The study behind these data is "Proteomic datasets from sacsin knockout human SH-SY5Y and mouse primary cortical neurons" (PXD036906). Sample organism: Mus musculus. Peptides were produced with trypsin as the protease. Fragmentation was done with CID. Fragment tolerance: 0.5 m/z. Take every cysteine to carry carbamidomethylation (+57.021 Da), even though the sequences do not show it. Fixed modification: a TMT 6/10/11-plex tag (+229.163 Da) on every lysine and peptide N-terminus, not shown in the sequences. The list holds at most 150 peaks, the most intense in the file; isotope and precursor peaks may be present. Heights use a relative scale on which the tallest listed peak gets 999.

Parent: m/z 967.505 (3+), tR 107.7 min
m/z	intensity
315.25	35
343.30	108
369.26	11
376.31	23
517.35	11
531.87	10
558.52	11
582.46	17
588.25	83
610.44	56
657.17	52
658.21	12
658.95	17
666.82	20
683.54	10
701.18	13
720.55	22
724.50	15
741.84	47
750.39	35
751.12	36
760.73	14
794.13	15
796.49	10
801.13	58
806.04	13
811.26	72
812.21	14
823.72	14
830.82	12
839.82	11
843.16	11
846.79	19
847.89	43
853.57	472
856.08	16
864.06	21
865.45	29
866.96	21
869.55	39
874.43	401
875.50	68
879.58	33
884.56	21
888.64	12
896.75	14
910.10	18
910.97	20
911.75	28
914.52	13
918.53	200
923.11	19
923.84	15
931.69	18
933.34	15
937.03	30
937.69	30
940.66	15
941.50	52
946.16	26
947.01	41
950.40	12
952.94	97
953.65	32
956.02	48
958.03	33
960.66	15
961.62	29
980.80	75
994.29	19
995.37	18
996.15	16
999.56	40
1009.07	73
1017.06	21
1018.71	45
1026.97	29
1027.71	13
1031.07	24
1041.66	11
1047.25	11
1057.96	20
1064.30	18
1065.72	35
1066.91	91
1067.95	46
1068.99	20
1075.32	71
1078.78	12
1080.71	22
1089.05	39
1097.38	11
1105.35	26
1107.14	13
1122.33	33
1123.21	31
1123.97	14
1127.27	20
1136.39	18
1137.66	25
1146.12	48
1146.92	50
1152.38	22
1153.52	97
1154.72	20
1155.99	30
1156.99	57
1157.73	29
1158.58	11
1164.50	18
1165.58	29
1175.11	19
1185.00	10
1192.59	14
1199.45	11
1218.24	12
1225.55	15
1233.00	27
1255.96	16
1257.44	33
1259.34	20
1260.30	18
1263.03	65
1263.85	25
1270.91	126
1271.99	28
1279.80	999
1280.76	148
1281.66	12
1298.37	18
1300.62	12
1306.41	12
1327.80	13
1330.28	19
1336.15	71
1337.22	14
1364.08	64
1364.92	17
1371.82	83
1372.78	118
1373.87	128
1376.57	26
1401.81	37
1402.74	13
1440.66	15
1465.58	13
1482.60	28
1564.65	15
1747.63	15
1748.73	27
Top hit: LPGINCGPDFTPSFANLGRPALSNR
Estimated confidence: almost certain, 99%
PTMs: only the fixed ones
Monoisotopic mass: 2899.4966 Da
Intensity explained: 43%
Bond coverage: 10 of 24
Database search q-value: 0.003
Taxon: Mus musculus
Assignments:
  315.25 a_1
  343.30 b_1
  376.31 y_3
  610.44 b_4
  801.13 y_15^2
  853.57 y_24^3
  866.96 b_14^2
  874.43 y_16^2
  884.56 b_6
  941.50 b_7
  980.80 y_18^2
  1009.07 y_19^2
  1089.05 y_20^2
  1146.12 y_21^2
  1153.52 b_9
  1270.91 y_24-H2O^2
  1279.80 y_24^2
  1373.87 a_11
  1401.81 b_11